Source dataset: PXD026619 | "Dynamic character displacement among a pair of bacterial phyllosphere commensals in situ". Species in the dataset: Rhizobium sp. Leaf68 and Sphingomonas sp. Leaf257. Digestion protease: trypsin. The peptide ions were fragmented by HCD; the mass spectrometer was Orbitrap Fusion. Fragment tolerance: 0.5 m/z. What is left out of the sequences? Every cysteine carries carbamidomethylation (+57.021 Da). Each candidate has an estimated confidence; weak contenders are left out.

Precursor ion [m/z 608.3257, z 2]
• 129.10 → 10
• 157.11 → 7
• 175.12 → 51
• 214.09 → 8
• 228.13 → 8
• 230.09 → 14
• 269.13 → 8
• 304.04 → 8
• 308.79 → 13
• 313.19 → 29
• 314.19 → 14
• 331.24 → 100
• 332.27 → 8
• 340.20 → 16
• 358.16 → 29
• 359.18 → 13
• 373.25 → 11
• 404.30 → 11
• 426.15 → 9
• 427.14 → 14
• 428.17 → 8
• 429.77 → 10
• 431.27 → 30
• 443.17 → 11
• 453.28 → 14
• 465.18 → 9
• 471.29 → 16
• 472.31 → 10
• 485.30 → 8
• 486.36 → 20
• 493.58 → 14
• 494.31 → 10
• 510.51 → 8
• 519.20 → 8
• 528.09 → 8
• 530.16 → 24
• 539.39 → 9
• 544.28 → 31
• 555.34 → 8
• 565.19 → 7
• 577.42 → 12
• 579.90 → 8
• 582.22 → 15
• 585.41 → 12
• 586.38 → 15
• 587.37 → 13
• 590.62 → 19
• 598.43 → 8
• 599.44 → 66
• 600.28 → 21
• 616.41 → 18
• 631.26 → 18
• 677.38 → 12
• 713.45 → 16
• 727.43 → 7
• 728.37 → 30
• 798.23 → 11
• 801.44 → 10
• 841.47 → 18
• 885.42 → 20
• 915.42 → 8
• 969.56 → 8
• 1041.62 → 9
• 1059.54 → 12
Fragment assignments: b2 (129.10); y1-H2O (157.11); y1 (175.12); b3 (230.09); b4-H2O (269.13); y2-H2O (313.19); y2 (331.24); b5-H2O (340.20); b5 (358.16); y6++ (373.25); y7++ (429.77); b6-H2O (453.28); y8++ (465.18); b6 (471.29); y4-H2O (485.30); y10++ (544.28); y11++ (579.90); b7-H2O (582.22); precursor-H2O++ (599.44); y5 (616.41); b8 (713.45); y6-H2O (727.43); y6-NH3 (728.37); y7-NH3 (841.47); b10 (885.42); y9-NH3 (969.56); b11 (1041.62)
Best match: GATGAIEIGDRR
Probability correct: 99%
Precursor error: +0.1 ppm; Intensity explained: 56%; Cleavages seen: 10 of 11; Measured neutral mass: 1214.637 Da